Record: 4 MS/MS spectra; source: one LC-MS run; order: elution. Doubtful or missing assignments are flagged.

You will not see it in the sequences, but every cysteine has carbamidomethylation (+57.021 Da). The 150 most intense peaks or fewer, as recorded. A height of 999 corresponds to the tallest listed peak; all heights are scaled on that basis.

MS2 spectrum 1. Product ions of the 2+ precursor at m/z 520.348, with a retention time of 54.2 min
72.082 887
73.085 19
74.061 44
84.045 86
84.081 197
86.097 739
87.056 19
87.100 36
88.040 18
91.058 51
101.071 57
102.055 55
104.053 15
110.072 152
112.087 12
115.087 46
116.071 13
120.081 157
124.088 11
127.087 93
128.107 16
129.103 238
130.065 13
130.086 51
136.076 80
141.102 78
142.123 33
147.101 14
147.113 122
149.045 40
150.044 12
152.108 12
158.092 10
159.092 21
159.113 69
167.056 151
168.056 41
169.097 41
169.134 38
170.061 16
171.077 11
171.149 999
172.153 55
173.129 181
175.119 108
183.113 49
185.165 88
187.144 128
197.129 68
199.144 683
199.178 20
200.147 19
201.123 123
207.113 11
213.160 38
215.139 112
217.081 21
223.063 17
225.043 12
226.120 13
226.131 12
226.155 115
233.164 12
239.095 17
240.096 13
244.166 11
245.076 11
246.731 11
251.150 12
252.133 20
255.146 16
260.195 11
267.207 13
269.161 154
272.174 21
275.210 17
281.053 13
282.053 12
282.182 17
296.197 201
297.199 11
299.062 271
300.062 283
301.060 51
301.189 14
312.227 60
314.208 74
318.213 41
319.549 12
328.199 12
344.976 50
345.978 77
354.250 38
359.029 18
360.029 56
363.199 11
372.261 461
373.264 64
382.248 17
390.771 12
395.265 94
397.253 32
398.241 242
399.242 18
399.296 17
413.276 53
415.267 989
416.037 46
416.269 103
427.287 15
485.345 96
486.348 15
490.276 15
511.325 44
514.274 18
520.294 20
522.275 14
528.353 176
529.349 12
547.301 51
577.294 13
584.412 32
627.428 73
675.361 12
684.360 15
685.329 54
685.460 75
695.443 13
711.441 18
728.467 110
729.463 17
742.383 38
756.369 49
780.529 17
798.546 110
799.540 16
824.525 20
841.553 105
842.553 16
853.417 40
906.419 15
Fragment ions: {"72.082": "immonium V", "73.085": "immonium V 13C", "74.061": "immonium T", "84.081": "immonium K-NH3", "86.097": "immonium L/I", "87.100": "immonium L/I 13C", "129.103": "y1-H2O", "130.086": "y1-NH3", "147.113": "y1", "171.149": "a2", "172.153": "a2 13C", "173.129": "TV-CO internal", "183.113": "TV-H2O internal", "185.165": "VL-CO internal", "187.144": "LT-CO internal", "197.129": "LT-H2O internal", "199.144": "b2", "200.147": "b2 13C", "201.123": "TV internal", "213.160": "VL internal", "215.139": "LT internal", "269.161": "PK(carb) internal", "296.197": "VLT-H2O internal", "297.199": "VLT-H2O internal 13C", "301.189": "y2-NH3", "312.227": "b3", "314.208": "VLT internal", "318.213": "y2", "382.248": "IPK(carb) internal", "395.265": "b4-H2O", "397.253": "y3-H2O", "398.241": "y3-NH3", "399.242": "y3-NH3 13C", "413.276": "b4", "415.267": "y3", "416.269": "y3 13C", "511.325": "y4-NH3", "528.353": "y4", "711.441": "y6-NH3", "728.467": "y6", "824.525": "y7-NH3", "841.553": "y7", "842.553": "y7 13C"}
Proposed sequence: VVLTVIPK(carb)K
Confidence: 90%
Modifications: carbamylation on K8; Theoretical neutral mass: 1038.6801 Da; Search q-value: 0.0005; Protein match: S-adenosylmethionine synthase (DPMN_024154, A0A9D4RC16); Measured neutral mass: 1038.681 Da

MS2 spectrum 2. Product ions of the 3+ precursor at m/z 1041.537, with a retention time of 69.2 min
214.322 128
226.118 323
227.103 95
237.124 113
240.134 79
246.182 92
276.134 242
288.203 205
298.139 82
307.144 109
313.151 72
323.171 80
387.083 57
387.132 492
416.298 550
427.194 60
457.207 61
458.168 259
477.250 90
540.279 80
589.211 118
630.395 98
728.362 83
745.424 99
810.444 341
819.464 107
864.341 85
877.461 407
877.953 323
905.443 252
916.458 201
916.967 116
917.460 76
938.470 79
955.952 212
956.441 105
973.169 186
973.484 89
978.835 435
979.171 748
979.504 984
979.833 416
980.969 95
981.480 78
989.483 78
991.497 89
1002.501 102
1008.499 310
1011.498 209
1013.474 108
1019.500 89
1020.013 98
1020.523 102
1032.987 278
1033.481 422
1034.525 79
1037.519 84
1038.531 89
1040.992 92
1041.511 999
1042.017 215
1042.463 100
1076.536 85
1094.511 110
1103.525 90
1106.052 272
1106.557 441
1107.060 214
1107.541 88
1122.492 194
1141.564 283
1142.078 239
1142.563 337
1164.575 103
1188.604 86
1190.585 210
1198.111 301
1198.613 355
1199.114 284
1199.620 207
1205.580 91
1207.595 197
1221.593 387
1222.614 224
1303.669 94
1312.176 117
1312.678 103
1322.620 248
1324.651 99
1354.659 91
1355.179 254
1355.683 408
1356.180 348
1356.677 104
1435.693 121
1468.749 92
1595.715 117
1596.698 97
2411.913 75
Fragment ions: {"477.250": "y8 2+", "819.464": "b15-H2O 2+", "916.458": "y15 2+", "916.967": "y15 2+ 13C", "978.835": "y25 3+", "979.171": "y25 3+ 13C", "979.504": "y25 3+ 13C2", "979.833": "y25 3+ 13C3", "980.969": "y16 2+", "1037.519": "y17 2+", "1106.052": "y18 2+", "1106.557": "y18 2+ 13C", "1107.060": "y18 2+ 13C2", "1141.564": "y19 2+", "1198.111": "y20 2+", "1198.613": "y20 2+ 13C", "1199.114": "y20 2+ 13C2", "1199.620": "y20 2+ 13C3", "1221.593": "y10", "1355.179": "y23 2+", "1355.683": "y23 2+ 13C", "1356.180": "y23 2+ 13C2", "1356.677": "y23 2+ 13C3"}
Proposed sequence: VSPQSNILAHLEPIREDHMSYISQLSR picked at isotope +2
Confidence: 80%
Measured neutral mass: 3121.589 Da (M+2 peak)

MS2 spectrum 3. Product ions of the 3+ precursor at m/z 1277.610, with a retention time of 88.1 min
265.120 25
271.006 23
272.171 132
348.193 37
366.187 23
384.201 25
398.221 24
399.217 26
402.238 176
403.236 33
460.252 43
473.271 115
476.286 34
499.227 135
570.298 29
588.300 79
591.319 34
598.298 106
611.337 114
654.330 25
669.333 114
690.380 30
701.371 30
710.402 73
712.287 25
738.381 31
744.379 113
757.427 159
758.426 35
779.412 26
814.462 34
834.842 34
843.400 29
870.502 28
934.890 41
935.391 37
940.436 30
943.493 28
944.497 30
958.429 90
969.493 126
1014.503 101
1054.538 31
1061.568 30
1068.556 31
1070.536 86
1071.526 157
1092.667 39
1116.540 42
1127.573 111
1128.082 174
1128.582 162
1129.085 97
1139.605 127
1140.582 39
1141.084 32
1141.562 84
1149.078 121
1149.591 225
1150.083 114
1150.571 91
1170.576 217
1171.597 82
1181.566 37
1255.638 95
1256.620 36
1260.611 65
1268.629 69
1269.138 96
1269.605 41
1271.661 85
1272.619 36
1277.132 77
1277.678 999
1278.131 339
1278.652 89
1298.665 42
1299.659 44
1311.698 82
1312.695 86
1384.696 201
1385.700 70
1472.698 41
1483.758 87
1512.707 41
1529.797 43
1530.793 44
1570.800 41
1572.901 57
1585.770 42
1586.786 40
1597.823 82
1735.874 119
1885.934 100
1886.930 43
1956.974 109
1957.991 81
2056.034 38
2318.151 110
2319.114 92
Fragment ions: {"399.217": "y8-NH3 2+", "402.238": "y4", "473.271": "y5", "476.286": "b4", "570.298": "y6-H2O", "588.300": "y6", "591.319": "b5", "690.380": "b6", "701.371": "y7", "814.462": "y8", "943.493": "y9", "944.497": "y9 13C", "1054.538": "y10-H2O", "1170.576": "y23-H2O 2+", "1171.597": "y11", "1255.638": "y12-NH3", "1735.874": "y17"}
Proposed sequence: TVKFDVYDWDSDGSHDIIGGFTTTVQ(deam)ELIDAPTGK picked at isotope +2
Confidence: 85%
Modifications: deamidation on Q26; Theoretical neutral mass: 3827.8054 Da; Protein match: Copine-3 (DPMN_171158, A0A9D4E171); Measured neutral mass: 3829.808 Da (M+2 peak)

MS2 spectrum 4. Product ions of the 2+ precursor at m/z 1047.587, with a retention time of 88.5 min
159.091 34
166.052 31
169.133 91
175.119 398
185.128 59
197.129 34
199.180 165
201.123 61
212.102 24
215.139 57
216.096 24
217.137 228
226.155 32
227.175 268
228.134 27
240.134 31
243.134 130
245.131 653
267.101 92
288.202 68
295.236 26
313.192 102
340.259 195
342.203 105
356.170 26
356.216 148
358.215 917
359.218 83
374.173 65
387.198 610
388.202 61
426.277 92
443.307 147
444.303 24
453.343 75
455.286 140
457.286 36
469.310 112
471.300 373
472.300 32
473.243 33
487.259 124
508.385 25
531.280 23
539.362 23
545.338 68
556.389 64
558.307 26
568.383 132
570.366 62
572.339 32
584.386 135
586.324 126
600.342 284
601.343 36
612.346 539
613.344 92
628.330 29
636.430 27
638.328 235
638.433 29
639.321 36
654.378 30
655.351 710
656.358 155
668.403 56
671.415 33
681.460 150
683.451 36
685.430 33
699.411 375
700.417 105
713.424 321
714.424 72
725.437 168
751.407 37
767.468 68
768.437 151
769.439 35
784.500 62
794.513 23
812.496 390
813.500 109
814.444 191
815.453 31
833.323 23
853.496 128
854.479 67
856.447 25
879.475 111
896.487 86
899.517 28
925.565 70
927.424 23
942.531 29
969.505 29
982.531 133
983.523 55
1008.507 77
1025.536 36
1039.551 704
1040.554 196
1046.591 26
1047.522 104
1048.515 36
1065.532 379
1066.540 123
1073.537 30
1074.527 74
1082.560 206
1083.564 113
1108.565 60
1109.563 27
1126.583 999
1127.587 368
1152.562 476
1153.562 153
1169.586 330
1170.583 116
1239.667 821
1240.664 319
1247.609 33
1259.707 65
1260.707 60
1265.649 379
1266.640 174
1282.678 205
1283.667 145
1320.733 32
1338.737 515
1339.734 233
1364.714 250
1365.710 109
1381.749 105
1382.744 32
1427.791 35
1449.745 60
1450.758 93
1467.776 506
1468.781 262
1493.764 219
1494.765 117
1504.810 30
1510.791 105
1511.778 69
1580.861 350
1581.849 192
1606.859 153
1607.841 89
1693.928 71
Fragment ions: {"175.119": "y1", "199.180": "LL-CO internal", "201.123": "IS internal", "215.139": "LE-CO internal", "217.137": "a2", "227.175": "LL internal", "243.134": "LE internal", "245.131": "b2", "340.259": "LLL internal", "342.203": "LEV internal", "356.216": "LLE internal", "358.215": "b3", "359.218": "b3 13C", "387.198": "y3", "388.202": "y3 13C", "443.307": "a4", "455.286": "LLEV internal", "471.300": "b4", "472.300": "b4 13C", "556.389": "a5", "558.307": "y4", "584.386": "b5", "638.328": "y5-NH3", "655.351": "y5", "656.358": "y5 13C", "685.430": "a6", "713.424": "b6", "714.424": "b6 13C", "751.407": "y6-NH3", "768.437": "y6", "769.439": "y6 13C", "784.500": "a7", "812.496": "b7", "813.500": "b7 13C", "854.479": "b15 2+", "879.475": "y7-NH3", "896.487": "y7", "925.565": "b8", "982.531": "y17-NH3 2+", "1008.507": "y8-NH3", "1025.536": "y8", "1065.532": "y9-NH3", "1066.540": "y9-NH3 13C", "1082.560": "y9", "1083.564": "y9 13C", "1152.562": "y10-NH3", "1153.562": "y10-NH3 13C", "1169.586": "y10", "1170.583": "y10 13C", "1265.649": "y11-NH3", "1282.678": "y11", "1364.714": "y12-NH3", "1365.710": "y12-NH3 13C", "1381.749": "y12", "1382.744": "y12 13C", "1493.764": "y13-NH3", "1494.765": "y13-NH3 13C", "1510.791": "y13", "1606.859": "y14-NH3"}
Proposed sequence: LMLLLEVISGEQLPK(carb)PDR
Confidence: 90%
Modifications: carbamylation on K15; Theoretical neutral mass: 2093.1555 Da; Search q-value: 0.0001; Protein match: F-actin cross-linking protein (DPMN_090261, A0A9D4KXE1); Measured neutral mass: 2093.159 Da

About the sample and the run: Sample species: Dreissena polymorpha. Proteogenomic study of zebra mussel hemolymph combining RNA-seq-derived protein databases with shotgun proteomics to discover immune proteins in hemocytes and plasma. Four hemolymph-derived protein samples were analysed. Protein digestion was performed with trypsin. The instrument in this experiment was Q Exactive.